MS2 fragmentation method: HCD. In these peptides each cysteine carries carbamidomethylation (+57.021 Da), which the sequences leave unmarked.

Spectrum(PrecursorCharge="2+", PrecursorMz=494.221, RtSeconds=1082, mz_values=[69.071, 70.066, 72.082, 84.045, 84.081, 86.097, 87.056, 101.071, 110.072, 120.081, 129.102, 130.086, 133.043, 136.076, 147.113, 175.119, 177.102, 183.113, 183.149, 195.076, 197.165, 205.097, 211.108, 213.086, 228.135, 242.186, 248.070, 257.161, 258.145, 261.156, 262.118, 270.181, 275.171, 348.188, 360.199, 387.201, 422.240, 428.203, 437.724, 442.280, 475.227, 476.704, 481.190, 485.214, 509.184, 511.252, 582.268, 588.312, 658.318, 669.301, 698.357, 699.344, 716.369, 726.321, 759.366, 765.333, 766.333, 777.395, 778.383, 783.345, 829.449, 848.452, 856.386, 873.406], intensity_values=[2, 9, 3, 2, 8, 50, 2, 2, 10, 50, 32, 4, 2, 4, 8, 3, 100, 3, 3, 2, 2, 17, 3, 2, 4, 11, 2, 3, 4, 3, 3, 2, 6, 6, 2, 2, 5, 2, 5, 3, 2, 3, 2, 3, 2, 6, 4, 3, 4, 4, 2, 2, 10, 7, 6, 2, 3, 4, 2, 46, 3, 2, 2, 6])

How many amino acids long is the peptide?
9 amino acid residues.

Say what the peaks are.
ion	m/z
y1	147.113
y2	275.171
y3	422.240
y4	582.268
y5	669.301
y6	726.321
y7	783.345
b2	205.097
b3	262.118
y1-H2O	129.102
y1-NH3	130.086
y2-H2O	257.161
y2-NH3	258.145
y7-H2O	765.333
a2	177.102
parent-H2O++	485.214
int(SC)	248.070
immonium Q-NH3	84.045
immonium K-NH3	84.081
immonium Q	101.071
immonium F	120.081
immonium C(cam)	133.043

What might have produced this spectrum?
1. GFGGSCFQK	99%
Further peaks fit a co-eluting peptide: INTFYSNK, charge 2, m/z 493.75; its peaks: b2 228.135, y2 261.156, y3 348.188, y4 511.252, y5 658.318, y6 759.366, y7 873.406